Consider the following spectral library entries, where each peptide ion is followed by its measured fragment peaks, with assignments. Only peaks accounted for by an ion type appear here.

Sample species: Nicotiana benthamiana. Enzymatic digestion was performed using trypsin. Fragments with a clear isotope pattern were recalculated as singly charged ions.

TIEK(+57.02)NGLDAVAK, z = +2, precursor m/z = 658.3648
#1 129.102 [0.22] <y1-H2O>
#2 130.086 [0.11] <y1-NH3>
#3 147.113 [0.24] <y1>
#4 187.144 [0.64] <a2>
#5 200.139 [0.07] <y2-H2O>
#6 201.123 [0.02] <y2-NH3>
#7 215.139 [0.22] <b2>
#8 218.150 [0.42] <y2>
#9 243.134 [0.02] <IE internal>
#10 297.155 [0.02] <EK(+57.02)-H2O internal>
#11 315.166 [0.03] <EK(+57.02) internal>
#12 317.218 [0.06] <y3>
#13 344.181 [0.03] <b3>
#14 388.255 [0.18] <y4>
#15 491.254 [0.02] <b9-H2O²⁺>
#16 503.282 [0.05] <y5>
#17 616.368 [0.02] <y6>
#18 643.341 [0.04] <b5>
#19 649.359 [0.02] <precursor-H2O²⁺>
#20 673.387 [0.13] <y7>
#21 700.362 [0.02] <b6>
#22 770.402 [0.03] <y8-NH3>
#23 787.430 [0.29] <y8>
#24 813.446 [0.04] <b7>
#25 911.447 [0.02] <b8-NH3>
#26 928.473 [0.18] <b8>
#27 972.547 [0.26] <y9>
#28 982.482 [0.06] <b9-NH3>
#29 999.510 [0.17] <b9>
#30 1083.577 [0.22] <y10-H2O>
#31 1098.578 [0.08] <b10>
#32 1101.589 [0.46] <y10>
#33 1169.616 [0.03] <b11>
#34 1214.672 [0.06] <y11>
#35 1315.715 [1.00] <precursor>
Certainty: 90%

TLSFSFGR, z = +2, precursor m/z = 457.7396
#1 112.087 [0.02] <immonium R-NH3>
#2 120.081 [0.06] <immonium F>
#3 158.093 [0.03] <y1-NH3>
#4 173.129 [0.03] <LS-CO internal>
#5 175.119 [0.09] <y1>
#6 187.144 [0.97] <a2>
#7 201.123 [0.02] <LS internal>
#8 207.113 [0.06] <SF-CO internal>
#9 215.114 [0.02] <y2-NH3>
#10 215.139 [0.17] <b2>
#11 232.140 [0.02] <y2>
#12 235.108 [0.03] <SF internal>
#13 284.160 [0.03] <b3-H2O>
#14 302.171 [0.02] <b3>
#15 322.140 [0.02] <SFS internal>
#16 362.182 [0.02] <y3-NH3>
#17 379.209 [0.02] <y3>
#18 466.241 [0.15] <y4>
#19 613.310 [0.14] <y5>
#20 682.331 [0.03] <y6-H2O>
#21 700.342 [1.00] <y6>
#22 813.424 [0.03] <y7>
Certainty: 99%